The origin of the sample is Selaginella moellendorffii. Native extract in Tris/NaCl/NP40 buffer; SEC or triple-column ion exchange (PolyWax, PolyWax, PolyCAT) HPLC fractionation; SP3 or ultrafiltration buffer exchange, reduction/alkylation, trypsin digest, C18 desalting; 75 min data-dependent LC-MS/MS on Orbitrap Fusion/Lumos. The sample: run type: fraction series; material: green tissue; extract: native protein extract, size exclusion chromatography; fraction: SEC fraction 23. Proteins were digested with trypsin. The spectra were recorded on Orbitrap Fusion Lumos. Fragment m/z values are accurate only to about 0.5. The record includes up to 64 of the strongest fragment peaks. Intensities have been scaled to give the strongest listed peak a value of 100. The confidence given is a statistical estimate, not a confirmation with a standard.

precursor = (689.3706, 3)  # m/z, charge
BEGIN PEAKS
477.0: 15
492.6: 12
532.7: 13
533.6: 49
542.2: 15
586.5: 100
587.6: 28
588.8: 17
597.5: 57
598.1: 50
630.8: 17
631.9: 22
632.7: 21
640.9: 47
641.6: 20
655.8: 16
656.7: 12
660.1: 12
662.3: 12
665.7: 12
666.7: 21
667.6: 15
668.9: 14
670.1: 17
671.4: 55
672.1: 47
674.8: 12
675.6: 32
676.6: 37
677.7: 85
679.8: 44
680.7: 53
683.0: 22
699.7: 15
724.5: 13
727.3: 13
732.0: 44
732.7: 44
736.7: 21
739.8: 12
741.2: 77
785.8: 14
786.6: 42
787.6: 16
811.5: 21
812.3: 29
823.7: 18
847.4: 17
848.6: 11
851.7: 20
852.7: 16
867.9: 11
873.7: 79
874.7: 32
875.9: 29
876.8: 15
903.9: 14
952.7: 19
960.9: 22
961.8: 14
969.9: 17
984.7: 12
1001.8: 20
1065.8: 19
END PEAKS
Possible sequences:
* KVMDHLVELQSSIPDLNK	near certain
Modified residues: none; Formula: C90H152N24O29S; Theoretical neutral mass: 2065.0878 Da; Mass error: +1.1 ppm; Matched intensity: 44%; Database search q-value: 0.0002; Measured neutral mass: 2065.090 Da; Order not shown by the fragments: V2-L6, P14-D15, N17-K18
Marked peaks: 586.5 y5, 699.7 y6, 786.6 y7, 873.7 y8, 1001.8 y9, 672.1 y12(2+), 969.9 y17(2+), 724.5 b6, 823.7 b7, 952.7 b8, 477.0 b8(2+), 1065.8 b9, 533.6 b9(2+), 597.5 b10(2+), 741.2 b13(2+), 847.4 b15(2+), 903.9 b16(2+), 640.9 b11(2+) or b17(3+), 960.9 b17(2+) or y17-H2O(2+), 587.6 y5 iso1, 787.6 y7 iso1, 874.7 y8 iso1